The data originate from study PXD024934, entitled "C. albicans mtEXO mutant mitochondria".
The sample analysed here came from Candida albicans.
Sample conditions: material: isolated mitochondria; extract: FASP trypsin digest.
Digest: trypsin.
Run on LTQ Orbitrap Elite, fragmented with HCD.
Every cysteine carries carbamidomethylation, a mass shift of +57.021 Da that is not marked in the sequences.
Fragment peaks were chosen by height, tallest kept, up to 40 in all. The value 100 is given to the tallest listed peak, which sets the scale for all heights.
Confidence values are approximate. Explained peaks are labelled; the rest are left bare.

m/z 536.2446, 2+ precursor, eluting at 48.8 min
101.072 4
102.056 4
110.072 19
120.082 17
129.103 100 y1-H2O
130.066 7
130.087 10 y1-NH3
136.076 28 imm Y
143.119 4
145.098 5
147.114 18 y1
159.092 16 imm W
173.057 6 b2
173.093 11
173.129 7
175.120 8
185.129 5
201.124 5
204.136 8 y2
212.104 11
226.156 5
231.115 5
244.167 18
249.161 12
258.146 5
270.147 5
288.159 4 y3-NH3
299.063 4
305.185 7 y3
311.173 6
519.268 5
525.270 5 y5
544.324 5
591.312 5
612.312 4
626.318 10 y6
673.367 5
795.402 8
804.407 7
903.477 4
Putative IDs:
  DGSWTGYTGK | very strong
Chemical formula: C47H66N12O17
Calculated mass: 1070.4669 Da
Mass error: +7.2 ppm
Intensity explained: 50%
Bonds covered: 6 of 9
Source protein: Glucose-6-phosphate isomerase (PGI1, P83780)
Species: Candida albicans
Precursor neutral mass: 1070.475 Da
Stretches of unproven order: D1-G2, S3-W4, G6-Y7